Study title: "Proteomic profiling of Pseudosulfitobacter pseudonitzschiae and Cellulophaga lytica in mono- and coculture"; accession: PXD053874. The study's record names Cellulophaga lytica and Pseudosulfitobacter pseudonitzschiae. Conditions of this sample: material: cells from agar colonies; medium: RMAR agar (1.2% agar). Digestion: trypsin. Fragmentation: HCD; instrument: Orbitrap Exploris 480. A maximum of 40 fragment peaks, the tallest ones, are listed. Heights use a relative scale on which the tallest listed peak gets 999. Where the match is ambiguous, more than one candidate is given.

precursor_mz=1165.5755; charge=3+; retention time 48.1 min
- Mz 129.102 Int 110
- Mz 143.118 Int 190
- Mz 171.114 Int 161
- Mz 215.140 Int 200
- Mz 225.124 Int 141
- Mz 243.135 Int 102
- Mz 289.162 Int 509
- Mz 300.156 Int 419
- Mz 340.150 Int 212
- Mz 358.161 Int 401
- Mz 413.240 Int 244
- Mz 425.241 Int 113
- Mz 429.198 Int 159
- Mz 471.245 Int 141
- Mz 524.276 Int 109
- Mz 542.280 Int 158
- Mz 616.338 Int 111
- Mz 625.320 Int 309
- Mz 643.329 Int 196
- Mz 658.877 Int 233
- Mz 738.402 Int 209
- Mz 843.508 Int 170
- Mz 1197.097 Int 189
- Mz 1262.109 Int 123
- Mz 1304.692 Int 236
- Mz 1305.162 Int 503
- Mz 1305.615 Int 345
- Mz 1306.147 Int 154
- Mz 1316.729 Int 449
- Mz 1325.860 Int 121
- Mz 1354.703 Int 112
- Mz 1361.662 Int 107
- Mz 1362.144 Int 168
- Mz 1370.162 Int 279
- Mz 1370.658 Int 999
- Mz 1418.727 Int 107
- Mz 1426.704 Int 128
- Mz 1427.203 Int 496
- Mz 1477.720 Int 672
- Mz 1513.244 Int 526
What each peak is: y2 = 289.16 | y5 = 616.34 | y7 = 843.51 | y11 = 1316.73 | y11²⁺ = 658.88 | y23²⁺ = 1370.16 | y24²⁺ = 1426.70 | b2 = 243.14 | b3 = 358.16 | b4 = 471.25 | b5 = 542.28 | b6 = 643.33 | y5-NH3²⁺ = 300.16 | y23-NH3²⁺ = 1361.66 | b2-H2O = 225.12 | b3-H2O = 340.15 | b5-H2O = 524.28 | b6-H2O = 625.32 | b7-H2O = 738.40 | a2 = 215.14 | int IDLA = 413.24
Shortlist:
#1 EIDLATIMSEMTDENEIKDPNYVKVIVDNR [fairly confident, 90%]
Modified residues: none; Molecular formula: C149H244N38O54S2; Theoretical neutral mass: 3493.6957 Da; Precursor mass error: +2.6 ppm; Share of listed intensity explained: 47%; Backbone bonds with an ion: 10 of 29; Protein: 3-deoxy-manno-octulosonate cytidylyltransferase (kdsB, F0RIQ1); Taxon: Cellulophaga lytica; Neutral mass: 3493.705 Da